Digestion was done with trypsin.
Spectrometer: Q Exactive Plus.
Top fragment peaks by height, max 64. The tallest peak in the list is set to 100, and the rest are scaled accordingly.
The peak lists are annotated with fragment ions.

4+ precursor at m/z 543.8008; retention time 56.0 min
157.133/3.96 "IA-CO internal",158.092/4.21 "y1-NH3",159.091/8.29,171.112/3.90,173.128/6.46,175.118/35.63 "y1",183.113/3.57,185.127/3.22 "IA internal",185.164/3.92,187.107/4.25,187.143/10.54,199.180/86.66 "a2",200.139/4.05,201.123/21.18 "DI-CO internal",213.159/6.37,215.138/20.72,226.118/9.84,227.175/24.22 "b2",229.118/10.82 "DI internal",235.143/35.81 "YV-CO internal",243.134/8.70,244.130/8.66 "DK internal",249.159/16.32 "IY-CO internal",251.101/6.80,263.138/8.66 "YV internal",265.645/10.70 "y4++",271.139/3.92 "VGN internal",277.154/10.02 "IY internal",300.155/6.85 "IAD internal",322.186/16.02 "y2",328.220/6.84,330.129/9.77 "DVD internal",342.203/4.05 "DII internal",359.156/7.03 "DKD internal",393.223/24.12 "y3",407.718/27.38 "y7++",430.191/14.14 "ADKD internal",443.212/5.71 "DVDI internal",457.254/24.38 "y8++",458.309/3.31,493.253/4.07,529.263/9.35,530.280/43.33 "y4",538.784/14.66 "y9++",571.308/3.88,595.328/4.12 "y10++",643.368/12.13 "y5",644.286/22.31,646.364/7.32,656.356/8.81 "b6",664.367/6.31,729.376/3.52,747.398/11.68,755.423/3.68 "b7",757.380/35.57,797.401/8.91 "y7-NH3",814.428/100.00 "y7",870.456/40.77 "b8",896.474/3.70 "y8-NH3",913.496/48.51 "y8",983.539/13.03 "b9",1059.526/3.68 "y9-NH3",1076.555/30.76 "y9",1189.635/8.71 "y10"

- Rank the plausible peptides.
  {"LIADKDVDIIYVGNLHAFR": "99%"}

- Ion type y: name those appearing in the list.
  y1, y2, y3, y4, y5, y7, y8, y9 and y10.

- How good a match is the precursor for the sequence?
  Expected m/z 543.8007; deviation +0.1 ppm.

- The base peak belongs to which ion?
  The peak at m/z 814.428 belongs to y7, i.e. the last 7 residues (GNLHAFR), charge 1+.